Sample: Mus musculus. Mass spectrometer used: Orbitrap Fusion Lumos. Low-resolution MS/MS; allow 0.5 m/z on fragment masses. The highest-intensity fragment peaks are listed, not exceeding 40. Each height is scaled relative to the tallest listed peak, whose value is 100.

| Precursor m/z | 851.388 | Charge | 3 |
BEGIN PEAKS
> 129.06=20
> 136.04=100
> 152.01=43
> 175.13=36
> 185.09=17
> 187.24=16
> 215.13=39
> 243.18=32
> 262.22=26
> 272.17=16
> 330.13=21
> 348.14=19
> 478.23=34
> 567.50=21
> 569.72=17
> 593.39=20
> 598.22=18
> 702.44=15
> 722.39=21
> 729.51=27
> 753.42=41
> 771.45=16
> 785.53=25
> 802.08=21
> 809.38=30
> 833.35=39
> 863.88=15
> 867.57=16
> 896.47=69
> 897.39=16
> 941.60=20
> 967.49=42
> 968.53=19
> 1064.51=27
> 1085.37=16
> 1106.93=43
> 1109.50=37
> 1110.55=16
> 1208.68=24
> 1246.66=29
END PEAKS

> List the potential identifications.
{"LETTQRPGPEVLS[Phospho]PASSEDSESR": "99%"}

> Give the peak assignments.
y8 (896.47), y9 (967.49), a2 (215.13), b10 (1109.50), y1 (175.13), y4 (478.23), b2 (243.18), y7 (809.38), y12-98 (1246.66), y10 (1064.51), b6 (729.51), y2 (262.22), b11 (1208.68), y6 (722.39), y11-98(2+) (567.50), y18-98(2+) (941.60), y5 (593.39), y9 iso1 (968.53), b10 iso1 (1110.55), y8 iso1 (897.39)

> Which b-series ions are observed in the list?
b2, b6, b10 and b11.

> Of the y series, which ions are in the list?
y1, y2, y4, y5, y6, y7, y8, y9 and y10.

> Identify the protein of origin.
Kinesin-like protein KIF1A (Kif1a, P33173), residues 1406 to 1428.